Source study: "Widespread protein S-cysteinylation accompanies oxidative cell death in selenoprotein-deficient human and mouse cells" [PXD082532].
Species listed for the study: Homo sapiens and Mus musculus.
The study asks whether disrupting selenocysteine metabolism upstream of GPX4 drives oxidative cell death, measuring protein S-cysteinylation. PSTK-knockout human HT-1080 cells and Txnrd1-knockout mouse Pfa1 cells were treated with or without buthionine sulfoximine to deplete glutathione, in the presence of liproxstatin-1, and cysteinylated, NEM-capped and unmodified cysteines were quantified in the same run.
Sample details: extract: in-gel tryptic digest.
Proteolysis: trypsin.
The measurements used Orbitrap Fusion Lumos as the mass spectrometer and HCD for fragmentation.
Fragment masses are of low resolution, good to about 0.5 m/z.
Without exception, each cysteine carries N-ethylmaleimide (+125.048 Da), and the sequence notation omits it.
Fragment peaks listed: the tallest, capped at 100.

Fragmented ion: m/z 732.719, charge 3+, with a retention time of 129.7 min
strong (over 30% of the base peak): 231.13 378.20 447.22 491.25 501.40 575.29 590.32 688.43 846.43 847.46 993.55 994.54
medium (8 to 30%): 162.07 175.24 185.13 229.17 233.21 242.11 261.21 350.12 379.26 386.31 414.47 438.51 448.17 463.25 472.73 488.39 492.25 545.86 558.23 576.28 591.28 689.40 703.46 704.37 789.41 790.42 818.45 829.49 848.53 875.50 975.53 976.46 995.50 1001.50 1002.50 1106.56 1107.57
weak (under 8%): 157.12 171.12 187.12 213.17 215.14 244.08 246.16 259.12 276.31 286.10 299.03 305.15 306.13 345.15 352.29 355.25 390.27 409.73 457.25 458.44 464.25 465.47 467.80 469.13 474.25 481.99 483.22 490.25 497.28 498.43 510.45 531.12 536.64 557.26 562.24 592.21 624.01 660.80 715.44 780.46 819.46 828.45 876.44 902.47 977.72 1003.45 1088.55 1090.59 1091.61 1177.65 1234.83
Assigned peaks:
y8	846.43
y9	993.55
b4	491.25
b3	378.20
b5	590.32
y8 M+1	847.46
y9 M+1	994.54
b10-H2O(2+)	501.40
y5	575.29
y4	447.22
b2	231.13
y6	688.43
b5 M+1	591.28
b4 M+1	492.25
b6	703.46
b3 M+1	379.26
b10-H2O	1001.50
y9-H2O	975.53
y10	1106.56
a4	463.25
b10-H2O M+1	1002.50
y5 M+1	576.28
y7	789.41
y10 M+1	1107.57
b8	875.50
b11(2+)	545.86
b7	818.45
y4 M+1	448.17
y5-NH3	558.23
y8-NH3	829.49
y1	175.24
y6 M+1	689.40
y7 M+1	790.42
a3	350.12
y2-NH3	259.12
b11	1090.59
y9(2+)	497.28
y8-H2O	828.45
y5-H2O	557.26
y10-H2O	1088.55
b7 M+1	819.46
b8 M+1	876.44
y11	1177.65
b11 M+1	1091.61
y2	276.31
b2-H2O	213.17
y3	390.27
y1-H2O	157.12
b10(2+)	510.45
Top candidate: [Delta:H(2)C(2)]-FGFIVIDGSGALFGTLQGNTR, 75% or none of these, 25%
Observed mass: 2195.135 Da